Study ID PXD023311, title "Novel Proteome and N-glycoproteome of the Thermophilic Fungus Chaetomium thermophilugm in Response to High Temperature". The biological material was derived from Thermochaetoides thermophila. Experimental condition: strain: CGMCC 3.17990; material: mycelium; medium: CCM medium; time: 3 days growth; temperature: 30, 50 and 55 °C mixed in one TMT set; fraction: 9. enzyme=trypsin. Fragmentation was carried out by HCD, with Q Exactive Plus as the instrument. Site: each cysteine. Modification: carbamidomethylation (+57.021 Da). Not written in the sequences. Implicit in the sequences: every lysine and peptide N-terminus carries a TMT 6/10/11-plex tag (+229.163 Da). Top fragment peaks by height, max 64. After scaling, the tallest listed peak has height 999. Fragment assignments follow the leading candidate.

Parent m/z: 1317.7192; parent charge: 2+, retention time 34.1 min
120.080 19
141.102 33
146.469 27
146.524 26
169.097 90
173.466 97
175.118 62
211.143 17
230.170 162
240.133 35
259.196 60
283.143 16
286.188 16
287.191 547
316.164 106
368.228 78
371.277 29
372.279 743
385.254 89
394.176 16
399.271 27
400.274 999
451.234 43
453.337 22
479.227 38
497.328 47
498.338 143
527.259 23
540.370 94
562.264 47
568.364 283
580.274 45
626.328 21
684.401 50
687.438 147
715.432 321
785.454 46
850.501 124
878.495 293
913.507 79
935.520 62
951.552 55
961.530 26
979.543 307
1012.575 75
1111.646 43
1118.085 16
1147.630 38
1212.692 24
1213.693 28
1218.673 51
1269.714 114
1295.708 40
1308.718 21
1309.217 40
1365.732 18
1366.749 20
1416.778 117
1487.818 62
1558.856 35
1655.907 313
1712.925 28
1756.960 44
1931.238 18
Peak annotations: 120.080 -> imm F, 141.102 -> int. PA-28, 169.097 -> int. PA, 175.118 -> y(1), 211.143 -> int. IP, 230.170 -> whole tag, 240.133 -> int. PAA, 259.196 -> a(1), 287.191 -> b(1), 316.164 -> int. PAF, 368.228 -> y(3)-17, 372.279 -> a(2), 385.254 -> y(3), 400.274 -> b(2), 479.227 -> int. PAFY, 497.328 -> b(3), 498.338 -> y(4), 540.370 -> a(4), 568.364 -> b(4), 580.274 -> int. PAFYT, 684.401 -> y(6), 687.438 -> a(5), 715.432 -> b(5), 785.454 -> y(7), 850.501 -> a(6), 878.495 -> b(6), 913.507 -> y(8), 951.552 -> a(7), 961.530 -> b(7)-18, 979.543 -> b(7), 1012.575 -> y(9), 1111.646 -> y(10), 1118.085 -> y(21)(2+), 1147.630 -> b(9), 1212.692 -> y(11), 1213.693 -> y(11) M+1, 1218.673 -> b(10), 1269.714 -> y(12), 1308.718 -> precursor-18(2+), 1309.217 -> precursor-17(2+), 1365.732 -> b(11), 1416.778 -> y(13), 1487.818 -> y(14), 1558.856 -> y(15), 1655.907 -> y(16), 1756.960 -> y(17)
Likeliest peptide: GIPAFYTPAAFGTVVQTGELPLR
Probability: 99%
Modified residues: only the fixed ones; Molecular formula: C121[13C]4H193N28[15N]O33; Calculated monoisotopic mass: 2633.4420 Da; Precursor mass error: -6.9 ppm; Explained intensity: 91%; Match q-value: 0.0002; Species: Chaetomium thermophilum; Precursor neutral mass: 2633.424 Da